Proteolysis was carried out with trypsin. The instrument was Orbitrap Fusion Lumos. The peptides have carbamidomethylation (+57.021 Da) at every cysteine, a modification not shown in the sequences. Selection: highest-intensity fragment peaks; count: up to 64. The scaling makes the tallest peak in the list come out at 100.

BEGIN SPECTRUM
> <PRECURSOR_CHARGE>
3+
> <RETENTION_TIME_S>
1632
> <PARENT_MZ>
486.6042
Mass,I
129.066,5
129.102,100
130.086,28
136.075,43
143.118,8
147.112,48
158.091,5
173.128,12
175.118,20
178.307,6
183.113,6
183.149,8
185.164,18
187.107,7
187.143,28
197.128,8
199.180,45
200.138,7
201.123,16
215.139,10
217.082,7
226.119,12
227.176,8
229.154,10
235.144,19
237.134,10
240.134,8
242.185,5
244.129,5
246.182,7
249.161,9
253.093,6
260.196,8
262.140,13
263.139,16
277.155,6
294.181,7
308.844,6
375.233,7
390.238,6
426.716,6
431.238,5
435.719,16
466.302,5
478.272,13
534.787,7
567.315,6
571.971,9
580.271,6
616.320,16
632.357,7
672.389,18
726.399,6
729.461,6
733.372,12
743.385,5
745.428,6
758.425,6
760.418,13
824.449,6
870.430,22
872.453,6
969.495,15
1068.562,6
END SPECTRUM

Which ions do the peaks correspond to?
129.102 [y1-H2O], 130.086 [y1-NH3], 136.075 [Y immonium], 147.112 [y1], 187.107 [y3-NH3^2], 199.180 [a2], 227.176 [b2], 244.129 [y2-H2O], 262.140 [y2], 390.238 [b3], 426.716 [y7-H2O^2], 435.719 [y7^2], 534.787 [b9^2], 616.320 [y10^2], 733.372 [y6], 870.430 [y7], 969.495 [b8], 1068.562 [b9]

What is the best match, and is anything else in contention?
IIYVVHDEVKDK
How sure: confident
Lower-ranked matches: none found